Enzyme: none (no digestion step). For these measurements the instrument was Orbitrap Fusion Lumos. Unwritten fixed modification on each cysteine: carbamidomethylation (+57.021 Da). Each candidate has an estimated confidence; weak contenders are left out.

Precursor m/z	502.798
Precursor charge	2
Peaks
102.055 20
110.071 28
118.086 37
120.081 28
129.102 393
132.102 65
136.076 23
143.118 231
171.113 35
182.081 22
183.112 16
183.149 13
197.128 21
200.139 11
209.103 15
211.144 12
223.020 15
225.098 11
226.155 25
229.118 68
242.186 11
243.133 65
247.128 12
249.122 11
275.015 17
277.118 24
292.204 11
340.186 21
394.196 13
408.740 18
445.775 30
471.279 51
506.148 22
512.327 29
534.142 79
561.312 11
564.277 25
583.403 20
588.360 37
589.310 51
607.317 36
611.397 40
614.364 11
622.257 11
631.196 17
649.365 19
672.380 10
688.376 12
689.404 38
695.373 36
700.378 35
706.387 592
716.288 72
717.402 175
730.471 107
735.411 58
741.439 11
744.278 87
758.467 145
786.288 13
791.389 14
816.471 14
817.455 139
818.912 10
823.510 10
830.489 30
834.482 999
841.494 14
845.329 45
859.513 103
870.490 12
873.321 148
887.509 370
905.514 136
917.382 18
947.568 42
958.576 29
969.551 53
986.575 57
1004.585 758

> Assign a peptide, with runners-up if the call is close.
GLKGRVFEV
Est. probability: 99%

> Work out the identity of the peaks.
Imm-E (102.055) | y1 (118.086) | Imm-F (120.081) | a2 (143.118) | b2 (171.113) | y2-H2O (229.118) | internal LK (242.186) | y2 (247.128) | internal FE-CO (249.122) | internal FE (277.118) | y3 (394.196) | y7-H2O++ (408.740) | b5 (512.327) | a6 (583.403) | b6 (611.397) | y5 (649.365) | y6-H2O (688.376) | y6 (706.387) | a7 (730.471) | b7-NH3 (741.439) | b7 (758.467) | y7-H2O (816.471) | y7-NH3 (817.455) | y7 (834.482) | a8 (859.513) | b8 (887.509) | y8 (947.568) | prec (1004.585)

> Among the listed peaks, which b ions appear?
b2, b5, b6, b7 and b8.

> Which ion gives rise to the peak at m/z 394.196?
Identity of m/z 394.196: y3 - the last 3 residues (FEV), charge 1+.